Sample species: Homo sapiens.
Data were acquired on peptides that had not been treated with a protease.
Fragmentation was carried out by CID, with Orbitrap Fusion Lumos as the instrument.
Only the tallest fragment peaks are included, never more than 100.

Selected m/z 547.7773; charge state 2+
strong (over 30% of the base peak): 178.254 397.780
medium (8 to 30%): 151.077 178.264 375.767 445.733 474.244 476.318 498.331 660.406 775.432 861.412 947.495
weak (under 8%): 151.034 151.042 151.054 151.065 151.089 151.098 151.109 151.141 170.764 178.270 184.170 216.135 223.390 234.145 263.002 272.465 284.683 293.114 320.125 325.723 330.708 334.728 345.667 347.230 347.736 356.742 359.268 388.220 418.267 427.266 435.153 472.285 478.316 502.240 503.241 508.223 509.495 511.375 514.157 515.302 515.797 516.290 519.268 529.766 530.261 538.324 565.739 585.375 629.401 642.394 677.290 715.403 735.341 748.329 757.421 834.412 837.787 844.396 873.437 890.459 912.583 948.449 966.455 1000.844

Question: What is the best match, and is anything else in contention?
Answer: FGDDNKALSK
Conf.: 99%

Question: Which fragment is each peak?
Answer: 474.244 (y9++), 861.412 (b8+), 445.733 (y8++), 660.406 (y6+), 775.432 (y7+), 435.153 (b4+), 948.449 (b9+), 418.267 (y4+), 234.145 (y2+), 890.459 (y8+), 320.125 (b3+), 216.135 (y2-H2O+), 347.230 (y3+), 757.421 (y7-H2O+), 748.329 (b7+), 388.220 (y7++), 677.290 (b6+), 330.708 (y6++), 642.394 (y6-H2O+), 873.437 (y8-NH3+), 427.266 (int(NKAL))

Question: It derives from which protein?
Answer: Receptor-type tyrosine-protein phosphatase zeta (PTPRZ1, P23471), residues 1034 to 1043.

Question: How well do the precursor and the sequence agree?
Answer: The calculated m/z comes out at 547.7775, for an error of -0.3 ppm.

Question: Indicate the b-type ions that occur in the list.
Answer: b3, b4, b6, b7, b8 and b9.